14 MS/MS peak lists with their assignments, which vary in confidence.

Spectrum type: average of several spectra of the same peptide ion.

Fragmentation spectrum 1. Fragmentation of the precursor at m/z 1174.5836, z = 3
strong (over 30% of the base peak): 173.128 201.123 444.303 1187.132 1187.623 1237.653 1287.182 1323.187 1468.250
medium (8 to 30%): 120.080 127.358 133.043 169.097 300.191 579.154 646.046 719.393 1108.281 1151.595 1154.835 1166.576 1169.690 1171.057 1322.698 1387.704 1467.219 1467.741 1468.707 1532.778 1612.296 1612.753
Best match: SLVC(cam)EC(cam)EAVTAGEVQYAVENLNVNSLLDLRR
P(correct): 90%
Alternatives: none in contention
Source protein: Anaerobic glycerol-3-phosphate dehydrogenase subunit A (glpA, P0A9C0)
Residues: 431-461
Stretches of unproven order: S1-L2, C4-E5, C6-E7, G12-D28, L29-R31
Peak assignments:
m/z 133.04: Imm-C(cam)
m/z 173.13: a(2)
m/z 201.12: b(2)
m/z 300.19: b(3)
m/z 444.30: y(3)
m/z 579.15: internal C(cam)EC(cam)E
m/z 1151.60: y(20)²⁺
m/z 1187.13: y(21)²⁺
m/z 1237.65: y(22)²⁺
m/z 1287.18: y(23)²⁺
m/z 1322.70: y(24)²⁺
m/z 1323.19: y(24)²⁺ isotope
m/z 1467.22: y(26)²⁺
m/z 1467.74: y(26)²⁺ isotope
m/z 1468.25: y(26)²⁺ 2nd isotope

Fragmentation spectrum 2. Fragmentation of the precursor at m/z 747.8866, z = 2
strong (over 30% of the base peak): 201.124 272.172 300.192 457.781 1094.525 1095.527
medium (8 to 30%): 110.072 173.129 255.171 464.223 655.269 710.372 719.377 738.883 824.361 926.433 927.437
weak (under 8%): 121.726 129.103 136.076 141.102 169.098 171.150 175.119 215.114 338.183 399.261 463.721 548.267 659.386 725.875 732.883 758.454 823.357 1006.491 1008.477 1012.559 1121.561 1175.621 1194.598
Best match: SGSAYDRVTALAARG
P(correct): 90%
Alternatives: none in contention
Source protein: Bifunctional protein TrpGD (trpGD, P00904)
Residues: 517-531
Stretches of unproven order: S1-D6, T9-A10, A12-R14
Peak assignments:
m/z 136.08: Imm-Y
m/z 215.11: y(2)-NH3
m/z 457.78: y(9)²⁺
m/z 659.39: y(7)
m/z 710.37: b(14)²⁺
m/z 738.88: precursor-H2O²⁺
m/z 758.45: y(8)
m/z 1008.48: b(10)
m/z 1012.56: y(10)-NH3
m/z 1121.56: b(11)
m/z 1175.62: y(11)-NH3

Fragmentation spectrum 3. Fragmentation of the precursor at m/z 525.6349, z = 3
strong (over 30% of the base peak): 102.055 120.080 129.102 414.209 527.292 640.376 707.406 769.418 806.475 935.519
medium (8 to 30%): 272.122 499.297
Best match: REQLLEVGDFLKK
P(correct): 90%
Alternatives: none in contention
Source protein: NADH-quinone oxidoreductase subunit C/D (nuoC, P33599)
Residues: 50-62
Stretches of unproven order: R1-Q3, G8-K13
Peak assignments:
m/z 102.06: Imm-E
m/z 120.08: Imm-F
m/z 129.10: y(1)-H2O
m/z 272.12: internal VGD
m/z 414.21: b(3)
m/z 499.30: a(4)
m/z 527.29: b(4)
m/z 640.38: b(5)
m/z 707.41: y(6)
m/z 769.42: b(6)
m/z 806.48: y(7)
m/z 935.52: y(8)

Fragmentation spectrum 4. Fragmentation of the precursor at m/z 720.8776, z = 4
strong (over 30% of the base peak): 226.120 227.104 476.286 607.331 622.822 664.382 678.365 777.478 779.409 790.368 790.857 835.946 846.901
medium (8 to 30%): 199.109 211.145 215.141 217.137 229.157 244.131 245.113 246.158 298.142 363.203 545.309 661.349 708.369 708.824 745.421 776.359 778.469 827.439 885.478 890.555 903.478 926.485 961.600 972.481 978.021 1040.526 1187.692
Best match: SESNKQQAVNKLTEIVANFTAMISTR
P(correct): 90%
Alternatives: none in contention
Source protein: L(+)-tartrate dehydratase subunit alpha (ttdA, P05847)
Residues: 3-28
Stretches of unproven order: S1-V9, N10-I15, S24-R26
Peak assignments:
m/z 215.14: internal LT
m/z 363.20: y(3)
m/z 476.29: y(4)
m/z 607.33: y(5)
m/z 678.37: y(6)
m/z 779.41: y(7)
m/z 827.44: b(15)-NH3²⁺
m/z 835.95: b(15)²⁺
m/z 885.48: b(16)²⁺
m/z 926.49: y(8)
m/z 972.48: b(9)
m/z 978.02: b(18)²⁺
m/z 1040.53: y(9)

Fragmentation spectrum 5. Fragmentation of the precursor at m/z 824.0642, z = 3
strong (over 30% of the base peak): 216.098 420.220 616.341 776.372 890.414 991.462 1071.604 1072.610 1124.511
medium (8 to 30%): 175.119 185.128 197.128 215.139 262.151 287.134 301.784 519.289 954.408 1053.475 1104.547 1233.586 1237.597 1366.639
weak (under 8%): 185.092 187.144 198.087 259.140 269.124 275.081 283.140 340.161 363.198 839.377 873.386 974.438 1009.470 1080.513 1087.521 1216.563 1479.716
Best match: SAGAASAWHDVALELTNC(cam)PVGTSR
P(correct): 99%
Alternatives: none in contention
Source protein: Protein FimG (fimG, P08190)
Residues: 60-83
Stretches of unproven order: S1-G3, A5-H9
Peak assignments:
m/z 175.12: y(1)
m/z 185.13: internal AL
m/z 187.14: internal LT-CO
m/z 197.13: internal PV
m/z 198.09: b(3)-H2O
m/z 215.14: internal LT
m/z 216.10: b(3)
m/z 259.14: a(4)
m/z 262.15: y(2)
m/z 269.12: b(4)-H2O
m/z 275.08: internal NC(cam)
m/z 287.13: b(4)
m/z 340.16: b(5)-H2O
m/z 363.20: y(3)
m/z 420.22: y(4)
m/z 519.29: y(5)
m/z 616.34: y(6)
m/z 776.37: y(7)
m/z 839.38: b(9)
m/z 873.39: y(8)-NH3
m/z 890.41: y(8)
m/z 954.41: b(10)
m/z 974.44: y(9)-NH3
m/z 991.46: y(9)
m/z 1053.48: b(11)
m/z 1087.52: y(10)-NH3
m/z 1104.55: y(10)
m/z 1124.51: b(12)
m/z 1216.56: y(11)-NH3
m/z 1233.59: y(11)
m/z 1237.60: b(13)
m/z 1366.64: b(14)
m/z 1479.72: b(15)

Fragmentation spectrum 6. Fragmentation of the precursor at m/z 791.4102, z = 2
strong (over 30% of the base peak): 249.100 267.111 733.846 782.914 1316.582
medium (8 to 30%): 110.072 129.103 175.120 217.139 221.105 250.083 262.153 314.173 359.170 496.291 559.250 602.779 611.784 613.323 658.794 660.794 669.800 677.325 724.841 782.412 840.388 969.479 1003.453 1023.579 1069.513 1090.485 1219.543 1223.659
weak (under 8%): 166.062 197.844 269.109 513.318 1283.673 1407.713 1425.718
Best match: RSDAEPHYLPQLR
P(correct): 90%
Alternatives: none in contention
Source protein: Cell division topological specificity factor (minE, P0A734)
Residues: 31-43
Stretches of unproven order: S2-D3, A4-E5, P6-L9, P10-L12
Peak assignments:
m/z 110.07: Imm-H
m/z 175.12: y(1)
m/z 359.17: b(3)
m/z 496.29: y(4)-NH3
m/z 513.32: y(4)
m/z 559.25: b(5)
m/z 782.41: precursor-H2O²⁺
m/z 1023.58: y(8)
m/z 1069.51: b(9)
m/z 1223.66: y(10)
m/z 1407.71: b(12)
m/z 1425.72: y(12)

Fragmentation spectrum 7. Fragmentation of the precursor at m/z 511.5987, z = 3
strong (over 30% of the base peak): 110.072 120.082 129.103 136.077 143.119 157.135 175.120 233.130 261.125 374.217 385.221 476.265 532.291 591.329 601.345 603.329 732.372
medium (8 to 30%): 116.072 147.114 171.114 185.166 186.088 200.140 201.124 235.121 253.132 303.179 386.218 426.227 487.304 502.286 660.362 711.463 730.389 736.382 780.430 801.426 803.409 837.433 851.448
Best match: RIDFAEAENLAQR
P(correct): 99%
Alternatives: none in contention
Stretches of unproven order: R1-D3
Peak assignments:
m/z 120.08: Imm-F
m/z 175.12: y(1)
m/z 303.18: y(2)
m/z 374.22: y(3)
m/z 385.22: b(3)
m/z 487.30: y(4)
m/z 532.29: b(4)
m/z 601.35: y(5)
m/z 603.33: b(5)
m/z 730.39: y(6)
m/z 732.37: b(6)
m/z 801.43: y(7)
m/z 803.41: b(7)

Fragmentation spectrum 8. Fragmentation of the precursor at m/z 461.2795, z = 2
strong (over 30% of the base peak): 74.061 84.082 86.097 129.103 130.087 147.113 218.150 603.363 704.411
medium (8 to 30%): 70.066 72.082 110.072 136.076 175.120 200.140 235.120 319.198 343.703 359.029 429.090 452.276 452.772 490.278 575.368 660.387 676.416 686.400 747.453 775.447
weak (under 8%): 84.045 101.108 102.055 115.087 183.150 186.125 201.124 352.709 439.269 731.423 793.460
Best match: RIYGITAK
P(correct): 99%
Alternatives: none in contention
Source protein: Oligopeptidase A (prlC, P27298)
Residues: 372-379
Stretches of unproven order: R1-G4
Peak assignments:
m/z 74.06: Imm-T
m/z 84.08: Imm-K-NH3
m/z 86.10: Imm-L/I
m/z 101.11: Imm-K
m/z 129.10: y(1)-H2O
m/z 130.09: y(1)-NH3
m/z 136.08: Imm-Y
m/z 147.11: y(1)
m/z 200.14: y(2)-H2O
m/z 201.12: y(2)-NH3
m/z 218.15: y(2)
m/z 319.20: y(3)
m/z 343.70: b(6)-H2O²⁺
m/z 352.71: b(6)²⁺
m/z 452.28: precursor-H2O²⁺
m/z 452.77: precursor-NH3²⁺
m/z 490.28: b(4)
m/z 575.37: a(5)
m/z 603.36: b(5)
m/z 676.42: a(6)
m/z 686.40: b(6)-H2O
m/z 704.41: b(6)
m/z 747.45: a(7)
m/z 775.45: b(7)

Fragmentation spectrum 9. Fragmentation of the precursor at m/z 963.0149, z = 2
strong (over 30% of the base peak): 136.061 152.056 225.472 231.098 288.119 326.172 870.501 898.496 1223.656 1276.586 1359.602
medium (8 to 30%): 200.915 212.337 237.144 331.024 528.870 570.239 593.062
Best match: RIEELTGVPIDIISTGPD
P(correct): 60%
Alternatives: anything else (40%)
Peak assignments:
m/z 231.10: y(2)
m/z 288.12: y(3)
m/z 326.17: internal PID
m/z 870.50: a(8)
m/z 898.50: b(8)
m/z 1223.66: b(11)

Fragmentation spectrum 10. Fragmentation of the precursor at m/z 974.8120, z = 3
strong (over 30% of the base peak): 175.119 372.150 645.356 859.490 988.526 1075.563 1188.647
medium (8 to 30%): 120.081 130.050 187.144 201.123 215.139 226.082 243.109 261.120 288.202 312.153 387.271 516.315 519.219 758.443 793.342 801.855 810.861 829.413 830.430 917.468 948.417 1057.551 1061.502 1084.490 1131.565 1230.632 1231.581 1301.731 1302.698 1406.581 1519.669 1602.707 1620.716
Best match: (ac)-SNQFGDTR(cit)IDDDLTLLSETLEEVLR
P(correct): 98%
Alternatives: none in contention
Source protein: Protein ElaB (elaB, P0AEH5)
Residues: 2-26
Stretches of unproven order: N2-Q3, G5-T14
Peak assignments:
m/z 120.08: Imm-F
m/z 130.05: b(1)
m/z 175.12: y(1)
m/z 187.14: internal LT-CO
m/z 201.12: internal LS
m/z 215.14: internal LT
m/z 226.08: b(2)-H2O
m/z 243.11: internal NQ
m/z 288.20: y(2)
m/z 372.15: b(3)
m/z 387.27: y(3)
m/z 516.32: y(4)
m/z 519.22: b(4)
m/z 645.36: y(5)
m/z 758.44: y(6)
m/z 859.49: y(7)
m/z 988.53: y(8)
m/z 1057.55: y(9)-H2O
m/z 1075.56: y(9)
m/z 1188.65: y(10)
m/z 1301.73: y(11)

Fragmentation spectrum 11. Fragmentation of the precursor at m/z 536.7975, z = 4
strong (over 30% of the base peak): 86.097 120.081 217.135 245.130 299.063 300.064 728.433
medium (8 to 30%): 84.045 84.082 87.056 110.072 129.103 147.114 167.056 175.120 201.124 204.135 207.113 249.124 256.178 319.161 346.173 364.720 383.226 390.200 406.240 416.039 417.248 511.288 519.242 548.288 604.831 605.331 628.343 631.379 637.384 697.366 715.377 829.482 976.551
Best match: RVPLGNAN(deam)LIGREELQHAR
P(correct): 75%
Alternatives: RVPLGN(deam)ANLIGREELQHAR (15%)
The fragments leave the site open.
Source protein: Multidrug export protein EmrA (emrA, P27303)
Residues: 146-164
Peak assignments, taking the likeliest candidate:
m/z 84.05: Imm-E-H2O
m/z 86.10: Imm-L/I
m/z 87.06: Imm-N
m/z 110.07: Imm-H
m/z 120.08: b(2)-NH3²⁺
m/z 175.12: y(1)
m/z 256.18: b(2)
m/z 548.29: y(9)²⁺
m/z 604.83: y(10)²⁺
m/z 605.33: y(10)²⁺ isotope
m/z 637.38: b(6)

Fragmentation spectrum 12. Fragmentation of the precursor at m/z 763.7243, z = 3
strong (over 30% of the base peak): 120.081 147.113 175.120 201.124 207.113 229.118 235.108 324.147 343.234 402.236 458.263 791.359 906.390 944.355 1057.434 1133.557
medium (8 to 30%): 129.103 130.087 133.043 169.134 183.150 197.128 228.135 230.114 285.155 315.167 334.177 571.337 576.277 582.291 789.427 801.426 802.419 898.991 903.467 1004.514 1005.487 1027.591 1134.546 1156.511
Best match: SFVC(cam)PINDETVLIHYVGPTK
P(correct): 90%
Alternatives: none in contention
Stretches of unproven order: S1-F2, C4-V11, H14-V16, G17-T19
Peak assignments:
m/z 120.08: Imm-F
m/z 129.10: y(1)-H2O
m/z 130.09: y(1)-NH3
m/z 133.04: Imm-C(cam)
m/z 147.11: y(1)
m/z 207.11: a(2)
m/z 235.11: b(2)
m/z 334.18: b(3)
m/z 402.24: y(4)
m/z 801.43: y(7)
m/z 802.42: y(7) isotope
m/z 1027.59: y(9)

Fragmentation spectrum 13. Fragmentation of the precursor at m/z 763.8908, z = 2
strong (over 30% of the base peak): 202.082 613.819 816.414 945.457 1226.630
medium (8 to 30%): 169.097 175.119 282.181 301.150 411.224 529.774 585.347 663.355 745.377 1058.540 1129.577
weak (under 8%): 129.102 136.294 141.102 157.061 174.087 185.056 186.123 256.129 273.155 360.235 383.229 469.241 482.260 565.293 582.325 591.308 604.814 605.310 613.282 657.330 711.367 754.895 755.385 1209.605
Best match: SNVPALEAC(cam)PQKRG
P(correct): 99%
Alternatives: none in contention
Source protein: Small ribosomal subunit protein uS12 (rpsL, P0A7S3)
Residues: 19-32
Stretches of unproven order: S1-N2, P10-Q11, K12-G14
Peak assignments:
m/z 141.10: internal PA-CO
m/z 169.10: internal PA
m/z 174.09: a(2)
m/z 185.06: b(2)-NH3
m/z 202.08: b(2)
m/z 273.16: a(3)
m/z 282.18: internal PAL
m/z 301.15: b(3)
m/z 360.24: y(3)
m/z 411.22: internal PALE
m/z 469.24: b(5)
m/z 482.26: internal PALEA
m/z 529.77: y(9)²⁺
m/z 565.29: y(10)²⁺
m/z 582.33: b(6)
m/z 585.35: y(5)
m/z 604.81: y(11)-H2O²⁺
m/z 605.31: y(11)-NH3²⁺
m/z 613.82: y(11)²⁺
m/z 663.36: y(12)²⁺
m/z 711.37: b(7)
m/z 745.38: y(6)
m/z 816.41: y(7)
m/z 945.46: y(8)
m/z 1058.54: y(9)
m/z 1129.58: y(10)
m/z 1209.61: y(11)-NH3
m/z 1226.63: y(11)

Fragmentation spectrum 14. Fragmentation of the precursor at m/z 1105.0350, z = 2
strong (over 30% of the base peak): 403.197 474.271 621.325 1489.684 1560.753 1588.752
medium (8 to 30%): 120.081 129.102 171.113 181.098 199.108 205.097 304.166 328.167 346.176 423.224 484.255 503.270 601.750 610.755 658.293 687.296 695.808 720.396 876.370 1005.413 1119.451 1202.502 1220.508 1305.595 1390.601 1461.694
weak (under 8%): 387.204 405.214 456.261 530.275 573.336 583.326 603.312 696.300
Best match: RMIEAC(cam)DENTIGVVPTFGVT
P(correct): 90%
Alternatives: none in contention
Stretches of unproven order: R1-E4, A5-D7, I11-G12, P15-T16, F17-T20
Peak assignments:
m/z 120.08: Imm-F
m/z 171.11: internal IG
m/z 181.10: internal PT-H2O
m/z 199.11: internal PT
m/z 205.10: internal FG
m/z 304.17: internal FGV
m/z 328.17: internal PTF-H2O
m/z 346.18: internal PTF
m/z 403.20: internal PTFG
m/z 405.21: y(4)-H2O
m/z 423.22: y(4)
m/z 530.28: b(4)
m/z 601.75: b(10)-H2O²⁺
m/z 603.31: y(6)-H2O
m/z 610.76: b(10)²⁺
m/z 621.33: y(6)
m/z 658.29: b(11)-H2O²⁺
m/z 687.30: b(12)-NH3²⁺
m/z 695.81: b(12)²⁺
m/z 696.30: b(12)²⁺ isotope
m/z 720.40: y(7)
m/z 876.37: b(7)
m/z 1005.41: b(8)
m/z 1119.45: b(9)
m/z 1202.50: b(10)-H2O
m/z 1220.51: b(10)
m/z 1390.60: b(12)
m/z 1461.69: a(13)
m/z 1489.68: b(13)
m/z 1560.75: a(14)
m/z 1588.75: b(14)

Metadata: organism=Escherichia coli. Method used for fragmentation: HCD.